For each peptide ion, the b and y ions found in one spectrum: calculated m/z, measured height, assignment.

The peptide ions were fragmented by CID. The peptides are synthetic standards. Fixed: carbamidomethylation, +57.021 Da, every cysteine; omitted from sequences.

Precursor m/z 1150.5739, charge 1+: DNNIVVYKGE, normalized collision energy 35
333.177/0.038 = y(3)
344.120/0.033 = b(3)
457.204/0.179 = b(4)
496.240/0.324 = y(4)
556.273/0.260 = b(5)
595.309/0.298 = y(5)
655.341/0.385 = b(6)
694.377/0.209 = y(6)
807.461/0.055 = y(7)
818.404/0.474 = b(7)
921.504/0.053 = y(8)
946.499/0.054 = b(8)
1003.521/1.000 = b(9)
1035.547/0.581 = y(9)

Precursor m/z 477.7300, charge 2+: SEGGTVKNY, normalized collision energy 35
182.081/0.190 = y(1)
217.082/0.459 = b(2)
262.147/0.033 = y(4)^2+
274.103/0.061 = b(3)
296.124/0.180 = y(2)
330.172/0.004 = b(7)^2+
331.125/0.039 = b(4)
341.182/0.003 = y(6)^2+
369.693/0.038 = y(7)^2+
387.193/0.074 = b(8)^2+
424.219/0.263 = y(3)
432.173/0.070 = b(5)
434.214/0.027 = y(8)^2+
523.287/0.197 = y(4)
531.241/0.129 = b(6)
624.335/0.093 = y(5)
659.336/0.164 = b(7)
681.357/0.086 = y(6)
738.378/1.000 = y(7)
773.379/0.302 = b(8)
867.421/0.005 = y(8)

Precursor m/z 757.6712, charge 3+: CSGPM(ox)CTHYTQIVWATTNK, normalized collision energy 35
232.129/0.004 = y(4)^2+
248.070/0.047 = b(2)
261.156/0.033 = y(2)
305.091/0.036 = b(3)
362.203/0.030 = y(3)
410.222/0.029 = y(7)^2+
463.251/0.134 = y(4)
474.162/0.067 = b(8)^2+
534.288/0.181 = y(5)
549.180/0.065 = b(5)
581.317/0.084 = y(10)^2+
662.848/0.146 = y(11)^2+
670.247/0.253 = b(11)^2+
720.367/0.738 = y(6)
726.789/0.296 = b(12)^2+
731.378/0.179 = y(12)^2+
776.323/0.193 = b(13)^2+
810.258/0.041 = b(7)
819.436/0.247 = y(7)
861.917/0.111 = y(14)^2+
869.363/0.128 = b(14)^2+
904.881/0.156 = b(15)^2+
932.520/0.289 = y(8)
935.435/0.042 = y(15)^2+
947.317/0.033 = b(8)
955.405/0.065 = b(16)^2+
983.961/0.166 = y(16)^2+
1005.929/0.052 = b(17)^2+
1012.472/1.000 = y(17)^2+
1055.988/0.131 = y(18)^2+
1060.579/0.129 = y(9)
1062.950/0.049 = b(18)^2+
1110.380/0.043 = b(9)
1161.626/0.061 = y(10)
1211.428/0.041 = b(10)
1324.690/0.036 = y(11)
1339.486/0.022 = b(11)
1452.570/0.003 = b(12)
1551.639/0.003 = b(13)
1562.796/0.004 = y(13)
1737.718/0.006 = b(14)

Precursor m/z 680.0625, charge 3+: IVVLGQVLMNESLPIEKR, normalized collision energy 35
213.160/0.038 = b(2)
273.174/0.001 = y(4)^2+
303.214/0.007 = y(2)
312.228/0.042 = b(3)
321.700/0.003 = y(5)^2+
378.242/0.005 = y(6)^2+
421.758/0.005 = y(7)^2+
425.312/0.029 = b(4)
432.257/0.002 = y(3)
482.334/0.009 = b(5)
486.280/0.002 = y(8)^2+
543.301/0.010 = y(9)^2+
545.341/0.007 = y(4)
608.821/0.024 = y(10)^2+
610.392/0.022 = b(6)
642.393/0.035 = y(5)
665.363/0.054 = y(11)^2+
709.461/0.017 = b(7)
714.898/0.028 = y(12)^2+
755.477/0.007 = y(6)
778.927/0.057 = y(13)^2+
807.438/0.529 = y(14)^2+
822.545/0.021 = b(8)
842.509/0.007 = y(7)
863.980/0.206 = y(15)^2+
913.514/1.000 = y(16)^2+
932.534/0.014 = b(17)^2+
953.585/0.005 = b(9)
963.048/0.046 = y(17)^2+
971.552/0.004 = y(8)
1067.628/0.001 = b(10)
1085.595/0.002 = y(9)
1196.671/0.001 = b(11)
1216.635/0.001 = y(10)
1283.703/0.001 = b(12)
1396.787/0.002 = b(13)

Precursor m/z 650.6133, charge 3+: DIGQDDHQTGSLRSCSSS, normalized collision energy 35
193.082/0.005 = y(2)
229.118/0.045 = b(2)
280.114/0.008 = y(3)
286.140/0.007 = b(3)
342.142/0.006 = y(6)^2+
391.159/0.003 = b(7)^2+
414.198/0.012 = b(4)
440.145/0.011 = y(4)
442.201/0.007 = y(8)^2+
455.188/0.008 = b(8)^2+
470.711/0.018 = y(9)^2+
505.712/0.022 = b(9)^2+
521.235/0.016 = y(10)^2+
527.177/0.041 = y(5)
529.225/0.025 = b(5)
534.223/0.022 = b(10)^2+
577.739/0.068 = b(11)^2+
585.264/0.032 = y(11)^2+
634.281/0.083 = b(12)^2+
644.252/0.032 = b(6)
653.794/0.002 = y(12)^2+
683.278/0.043 = y(6)
711.307/0.038 = y(13)^2+
712.332/0.095 = b(13)^2+
755.848/0.051 = b(14)^2+
768.821/0.051 = y(14)^2+
781.311/0.050 = b(7)
796.362/0.045 = y(7)
832.850/0.048 = y(15)^2+
835.863/0.183 = b(15)^2+
861.361/1.000 = y(16)^2+
879.379/0.242 = b(16)^2+
883.394/0.021 = y(8)
909.370/0.014 = b(8)
922.895/0.266 = b(17)^2+
940.415/0.021 = y(9)
1010.417/0.009 = b(9)
1041.463/0.008 = y(10)
1067.439/0.007 = b(10)
1154.471/0.002 = b(11)
1169.521/0.001 = y(11)
1267.555/0.001 = b(12)
1536.634/0.001 = y(14)

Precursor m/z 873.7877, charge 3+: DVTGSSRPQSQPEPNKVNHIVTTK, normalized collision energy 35
248.160/0.014 = y(2)
281.184/0.004 = y(5)^2+
316.150/0.026 = b(3)
349.208/0.196 = y(3)
352.172/0.002 = b(7)^2+
373.172/0.012 = b(4)
400.698/0.018 = b(8)^2+
406.735/0.007 = y(7)^2+
448.277/0.180 = y(4)
456.269/0.060 = y(8)^2+
460.204/0.014 = b(5)
508.244/0.016 = b(10)^2+
520.317/0.055 = y(9)^2+
547.236/0.021 = b(6)
561.361/0.096 = y(5)
572.273/0.045 = b(11)^2+
577.338/0.028 = y(10)^2+
620.799/0.020 = b(12)^2+
625.864/0.644 = y(11)^2+
685.321/0.073 = b(13)^2+
690.386/0.044 = y(12)^2+
698.420/0.101 = y(6)
703.337/0.287 = b(7)
733.847/0.020 = b(14)^2+
738.912/0.292 = y(13)^2+
790.869/0.036 = b(15)^2+
800.390/0.044 = b(8)
802.941/0.727 = y(14)^2+
812.462/0.260 = y(7)
846.457/0.058 = y(15)^2+
854.916/0.023 = b(16)^2+
904.450/0.183 = b(17)^2+
910.487/0.056 = y(16)^2+
911.531/0.353 = y(8)
928.448/0.104 = b(9)
959.013/0.272 = y(17)^2+
961.472/0.200 = b(18)^2+
1015.480/0.161 = b(10)
1030.001/0.395 = b(19)^2+
1037.064/0.061 = y(18)^2+
1039.626/0.107 = y(9)
1080.580/0.130 = y(19)^2+
1086.543/0.577 = b(20)^2+
1124.096/0.134 = y(20)^2+
1136.078/1.000 = b(21)^2+
1143.539/0.972 = b(11)
1152.606/0.405 = y(21)^2+
1153.669/0.219 = y(10)
1186.601/0.287 = b(22)^2+
1203.130/0.670 = y(22)^2+
1237.125/0.143 = b(23)^2+
1240.592/0.019 = b(12)
1250.722/0.672 = y(11)
1252.664/0.139 = y(23)^2+
1369.634/0.711 = b(13)
1379.764/0.035 = y(12)
1466.687/0.005 = b(14)
1476.817/0.168 = y(13)
1580.730/0.024 = b(15)
1604.875/0.001 = y(14)
1691.907/0.002 = y(15)
1708.825/0.009 = b(16)
1807.893/0.003 = b(17)
1917.019/0.002 = y(17)
1921.936/0.003 = b(18)

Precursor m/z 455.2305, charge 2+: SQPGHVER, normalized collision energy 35
175.119/0.015 = y(1)
216.098/0.303 = b(2)
254.119/0.001 = b(5)^2+
270.648/0.020 = y(4)^2+
299.159/0.003 = y(5)^2+
304.162/0.013 = y(2)
313.151/0.005 = b(3)
347.685/0.811 = y(6)^2+
368.175/0.004 = b(7)^2+
370.172/0.006 = b(4)
403.230/0.029 = y(3)
411.714/0.007 = y(7)^2+
507.231/0.013 = b(5)
540.289/0.016 = y(4)
597.310/0.020 = y(5)
606.299/0.007 = b(6)
694.363/1.000 = y(6)
735.342/0.015 = b(7)
822.422/0.001 = y(7)

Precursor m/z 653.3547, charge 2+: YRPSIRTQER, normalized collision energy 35
304.162/0.056 = y(2)
309.174/0.027 = b(5)^2+
320.172/0.245 = b(2)
345.188/0.015 = y(5)^2+
387.224/0.038 = b(6)^2+
417.224/0.009 = b(3)
432.220/0.031 = y(3)
445.246/0.056 = y(7)^2+
493.773/0.087 = y(8)^2+
501.778/0.067 = b(8)^2+
504.257/0.018 = b(4)
533.268/0.103 = y(4)
566.299/0.521 = b(9)^2+
571.823/0.063 = y(9)^2+
617.341/0.226 = b(5)
689.369/0.031 = y(5)
773.442/0.051 = b(6)
889.485/0.025 = y(7)
986.538/0.347 = y(8)
1002.548/0.214 = b(8)
1131.591/1.000 = b(9)
1142.639/0.012 = y(9)

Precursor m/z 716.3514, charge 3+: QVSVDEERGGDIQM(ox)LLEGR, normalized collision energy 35
228.134/0.029 = b(2)
232.140/0.127 = y(2)
315.166/0.013 = b(3)
361.183/0.180 = y(3)
367.697/0.022 = y(6)^2+
414.235/0.007 = b(4)
431.726/0.065 = y(7)^2+
472.228/0.007 = b(8)^2+
474.267/0.167 = y(4)
488.268/0.049 = y(8)^2+
529.249/0.011 = b(10)^2+
529.262/0.011 = b(5)
545.782/0.006 = y(9)^2+
574.292/0.010 = y(10)^2+
586.763/0.033 = b(11)^2+
587.351/0.149 = y(5)
602.803/0.047 = y(11)^2+
643.305/0.020 = b(12)^2+
658.304/0.016 = b(6)
680.854/0.086 = y(12)^2+
707.334/0.103 = b(13)^2+
734.387/0.151 = y(6)
745.375/0.212 = y(13)^2+
780.852/0.029 = b(14)^2+
787.347/0.016 = b(7)
809.896/0.310 = y(14)^2+
837.394/0.019 = b(15)^2+
862.445/0.145 = y(7)
867.410/0.600 = y(15)^2+
893.936/0.020 = b(16)^2+
916.944/0.111 = y(16)^2+
943.448/0.002 = b(8)
960.460/1.000 = y(17)^2+
975.529/0.083 = y(8)
986.968/0.009 = b(18)^2+
1000.469/0.019 = b(9)
1009.994/0.021 = y(18)^2+
1090.556/0.009 = y(9)
1147.578/0.004 = y(10)
1172.518/0.009 = b(11)
1204.599/0.009 = y(11)
1285.602/0.009 = b(12)
1413.661/0.001 = b(13)

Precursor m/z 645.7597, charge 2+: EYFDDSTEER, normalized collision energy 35
293.113/0.136 = b(2)
304.162/0.282 = y(2)
311.146/0.015 = y(5)^2+
426.173/0.026 = y(7)^2+
433.204/0.445 = y(3)
440.182/0.068 = b(3)
499.707/0.848 = y(8)^2+
534.252/0.488 = y(4)
555.209/0.120 = b(4)
581.238/0.122 = y(9)^2+
621.284/0.900 = y(5)
670.235/0.088 = b(5)
736.311/0.817 = y(6)
757.268/0.044 = b(6)
851.338/1.000 = y(7)
858.315/0.036 = b(7)
987.358/0.040 = b(8)
998.406/0.656 = y(8)
1116.400/0.036 = b(9)
1161.469/0.013 = y(9)

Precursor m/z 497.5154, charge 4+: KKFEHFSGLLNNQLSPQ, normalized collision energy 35
147.076/0.033 = y(1)
178.441/0.001 = b(4)^3+
224.127/0.001 = b(5)^3+
244.129/0.367 = y(2)
257.197/0.003 = b(2)
267.158/0.001 = b(4)^2+
273.150/0.001 = b(6)^3+
302.161/0.001 = b(7)^3+
331.161/0.213 = y(3)
335.687/0.010 = b(5)^2+
358.863/0.008 = b(9)^3+
396.557/0.068 = b(10)^3+
404.266/0.001 = b(3)
409.221/0.008 = b(6)^2+
434.572/0.165 = b(11)^3+
444.245/0.309 = y(4)
481.248/0.026 = b(8)^2+
515.272/1.000 = b(13)^3+
533.308/0.025 = b(4)
537.790/0.224 = b(9)^2+
552.967/0.388 = b(14)^3+
572.304/0.084 = y(5)
581.977/0.513 = b(15)^3+
594.332/0.193 = b(10)^2+
614.328/0.179 = b(16)^3+
620.320/0.067 = y(16)^3+
651.354/0.400 = b(11)^2+
670.367/0.009 = b(5)
686.347/0.034 = y(6)
708.375/0.045 = b(12)^2+
772.404/0.080 = b(13)^2+
800.390/0.009 = y(7)
872.462/0.022 = b(15)^2+
904.468/0.001 = b(7)
913.474/0.001 = y(8)
1074.573/0.001 = b(9)
1083.579/0.001 = y(10)
1301.700/0.001 = b(11)

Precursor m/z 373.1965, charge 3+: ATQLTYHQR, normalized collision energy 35
152.092/0.001 = y(2)^2+
173.092/0.131 = b(2)
175.119/0.015 = y(1)
220.622/0.015 = y(3)^2+
301.151/0.091 = b(3)
302.154/0.048 = y(4)^2+
303.178/0.013 = y(2)
352.677/0.225 = y(5)^2+
408.206/0.008 = b(7)^2+
409.219/0.243 = y(6)^2+
414.235/0.012 = b(4)
440.236/0.013 = y(3)
472.235/0.017 = b(8)^2+
473.249/1.000 = y(7)^2+
523.773/0.139 = y(8)^2+
603.300/0.007 = y(4)
678.346/0.001 = b(6)
704.347/0.010 = y(5)
815.405/0.001 = b(7)
817.432/0.002 = y(6)